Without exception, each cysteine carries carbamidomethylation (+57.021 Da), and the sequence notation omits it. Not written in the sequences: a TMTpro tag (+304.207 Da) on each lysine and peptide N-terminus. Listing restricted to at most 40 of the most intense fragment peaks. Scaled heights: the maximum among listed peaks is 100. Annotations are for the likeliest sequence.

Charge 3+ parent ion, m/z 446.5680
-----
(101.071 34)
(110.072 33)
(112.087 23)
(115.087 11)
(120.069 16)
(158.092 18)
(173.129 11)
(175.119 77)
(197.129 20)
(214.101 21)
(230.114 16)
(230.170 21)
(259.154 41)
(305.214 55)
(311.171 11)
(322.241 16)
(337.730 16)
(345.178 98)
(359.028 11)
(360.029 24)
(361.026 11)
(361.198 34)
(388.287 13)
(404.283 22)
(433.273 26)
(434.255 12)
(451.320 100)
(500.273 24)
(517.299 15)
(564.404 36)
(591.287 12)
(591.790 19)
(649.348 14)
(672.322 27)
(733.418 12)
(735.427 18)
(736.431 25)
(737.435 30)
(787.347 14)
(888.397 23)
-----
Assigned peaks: y1 at 175.119; y2 at 361.198; y3 at 517.299; y3^2 at 259.154; y5^2 at 345.178; b1 at 433.273; b3 at 649.348; y1-17 at 158.092; y3-17 at 500.273; y5-17 at 672.322; y6-17 at 787.347; y7-17 at 888.397; Q immonium at 101.071; R-17 immonium at 112.087; cleaved tag at 305.214
ID: QTDGDRWR
Confidence in the match: firm, 99%
Elemental formula: C50[13C]7H89N17[15N]2O18; Theoretical neutral mass: 1336.6809 Da; Mass error: +1.0 ppm; Share of listed intensity explained: 49%; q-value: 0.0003; Observed mass: 1336.682 Da

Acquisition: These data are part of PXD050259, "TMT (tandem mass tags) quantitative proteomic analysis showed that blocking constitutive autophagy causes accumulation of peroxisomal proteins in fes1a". Sampled organism(s): Arabidopsis thaliana. Sample details: material: seedlings; medium: MS solid medium. Proteins were subjected to digestion with trypsin. Mass spectrometer Q Exactive HF, fragmentation HCD.